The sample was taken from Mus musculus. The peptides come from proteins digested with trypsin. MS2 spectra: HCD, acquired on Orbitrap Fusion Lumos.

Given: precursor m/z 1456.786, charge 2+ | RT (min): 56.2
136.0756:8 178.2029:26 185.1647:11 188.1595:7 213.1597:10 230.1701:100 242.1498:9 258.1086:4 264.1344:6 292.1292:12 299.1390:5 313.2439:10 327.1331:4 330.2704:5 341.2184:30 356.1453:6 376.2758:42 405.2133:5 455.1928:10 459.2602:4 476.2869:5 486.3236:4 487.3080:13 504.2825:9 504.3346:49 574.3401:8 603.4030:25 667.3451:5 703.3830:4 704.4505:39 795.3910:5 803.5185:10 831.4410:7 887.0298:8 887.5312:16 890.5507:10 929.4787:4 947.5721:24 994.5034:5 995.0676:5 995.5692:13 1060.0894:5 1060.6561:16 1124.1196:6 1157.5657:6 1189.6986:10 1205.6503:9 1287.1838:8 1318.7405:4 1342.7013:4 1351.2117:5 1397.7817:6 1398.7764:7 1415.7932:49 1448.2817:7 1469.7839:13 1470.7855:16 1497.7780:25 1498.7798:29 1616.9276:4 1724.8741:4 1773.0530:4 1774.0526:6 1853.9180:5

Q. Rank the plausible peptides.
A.
1) VLQYYQESEK(tmt)PEELGSVTVQK(tmt): 99%

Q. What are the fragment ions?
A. 376.2758 is y1 | 504.3346 is y2 | 603.4030 is y3 | 704.4505 is y4 | 803.5185 is y5 | 890.5507 is y6 | 947.5721 is y7 | 1060.6561 is y8 | 1189.6986 is y9 | 1318.7405 is y10 | 1415.7932 is y11 | 1773.0530 is y12 | 887.0298 is y12++ | 995.0676 is y14++ | 213.1597 is b2 | 341.2184 is b3 | 504.2825 is b4 | 667.3451 is b5 | 1497.7780 is b10 | 486.3236 is y2-H2O | 487.3080 is y2-NH3 | 1397.7817 is y11-H2O | 1398.7764 is y11-NH3 | 185.1647 is a2 | 476.2869 is a4 | 1469.7839 is a10 | 1448.2817 is parent-NH3++ | 242.1498 is int(LQ) | 258.1086 is int(QE) | 264.1344 is int(QY-CO) | 292.1292 is int(QY) | 299.1390 is int(YY-CO) | 327.1331 is int(YY) | 356.1453 is int(PEE) | 405.2133 is int(LQY) | 455.1928 is int(QYY) | 574.3401 is int(SEK(tmt)) | 703.3830 is int(ESEK(tmt)) | 136.0756 is immonium Y | 230.1701 is cleaved tag | 887.5312 is y12++ M+1 | 1470.7855 is a10 M+1 | 1498.7798 is b10 M+1 | 1774.0526 is y12 M+1

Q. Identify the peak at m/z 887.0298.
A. The signal at m/z 887.0298 is annotated y12++: the last 12 residues (KPEELGSVTVQK), charge 2+.